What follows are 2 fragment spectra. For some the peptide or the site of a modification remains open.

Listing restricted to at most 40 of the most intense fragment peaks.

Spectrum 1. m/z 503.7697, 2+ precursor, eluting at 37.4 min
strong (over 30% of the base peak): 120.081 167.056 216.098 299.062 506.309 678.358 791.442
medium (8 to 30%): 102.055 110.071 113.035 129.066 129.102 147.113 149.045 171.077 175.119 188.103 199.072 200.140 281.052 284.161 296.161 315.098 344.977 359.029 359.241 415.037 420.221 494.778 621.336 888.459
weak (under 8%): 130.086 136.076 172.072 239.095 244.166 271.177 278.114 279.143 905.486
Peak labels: {"175.119": "y1", "359.241": "y3", "506.309": "y4", "621.336": "y5", "678.358": "y6", "791.442": "y7", "905.486": "y8", "216.098": "b2", "271.177": "y2-17", "888.459": "y8-17", "199.072": "b2-17", "188.103": "a2", "120.081": "imm F"}
Plausible peptides: {"TNLGDFALR": "low", "TNLGDFAIR": "low"}
The sequence fits with Ile and with Leu.
Precursor neutral mass: 1005.525 Da

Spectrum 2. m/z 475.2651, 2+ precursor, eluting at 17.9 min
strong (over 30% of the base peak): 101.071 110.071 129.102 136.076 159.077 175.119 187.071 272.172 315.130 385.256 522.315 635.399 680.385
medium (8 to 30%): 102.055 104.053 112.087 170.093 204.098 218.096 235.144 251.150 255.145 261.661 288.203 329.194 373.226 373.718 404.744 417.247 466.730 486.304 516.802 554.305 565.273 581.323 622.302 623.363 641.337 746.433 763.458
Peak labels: {"175.119": "y1", "272.172": "y2", "385.256": "y3", "522.315": "y4", "261.661": "y4^2+", "635.399": "y5", "763.458": "y6", "187.071": "b2", "315.130": "b3", "565.273": "b5", "255.145": "y2-17", "746.433": "y6-17", "373.718": "y6-17^2+", "159.077": "a2", "251.150": "int IH", "101.071": "imm Q", "110.071": "imm H", "112.087": "imm R-17"}
Plausible peptides: {"DAQIHIPR": "high"}
Mods: none; Calculated monoisotopic mass: 948.5141 Da; Matched intensity: 67%; Precursor neutral mass: 948.516 Da; Cleavage: one end was not made by the enzyme; Stretches of unproven order: D1-A2

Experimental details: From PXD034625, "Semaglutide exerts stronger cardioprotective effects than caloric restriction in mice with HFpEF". The specimen is from Mus musculus. Sample conditions: material: blood plasma. Proteolytic enzyme: trypsin. Precursors were fragmented using HCD.